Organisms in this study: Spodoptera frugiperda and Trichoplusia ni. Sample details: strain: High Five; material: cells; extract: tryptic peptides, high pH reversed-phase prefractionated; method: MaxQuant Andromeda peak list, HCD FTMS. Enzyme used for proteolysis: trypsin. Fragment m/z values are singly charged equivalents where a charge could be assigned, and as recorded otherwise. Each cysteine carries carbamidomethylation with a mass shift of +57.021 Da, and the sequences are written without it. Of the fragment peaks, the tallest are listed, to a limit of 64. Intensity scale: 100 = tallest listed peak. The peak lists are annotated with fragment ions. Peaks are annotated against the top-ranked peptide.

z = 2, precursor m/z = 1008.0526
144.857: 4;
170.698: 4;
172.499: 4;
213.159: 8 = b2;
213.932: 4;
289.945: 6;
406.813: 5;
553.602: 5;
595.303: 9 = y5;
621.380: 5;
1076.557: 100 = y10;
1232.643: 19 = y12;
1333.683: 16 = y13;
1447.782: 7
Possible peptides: {"VILQDLTGVPAVVDFAAMR": 0.90}
Formula: C91H151N23O26S | Calculated mass: 2014.0921 Da | Error: -0.7 ppm | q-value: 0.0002 | Neutral mass: 2014.091 Da | Residues whose order the peaks leave open: V1-I2, L3-L6, G8-V9, P10-D14, F15-R19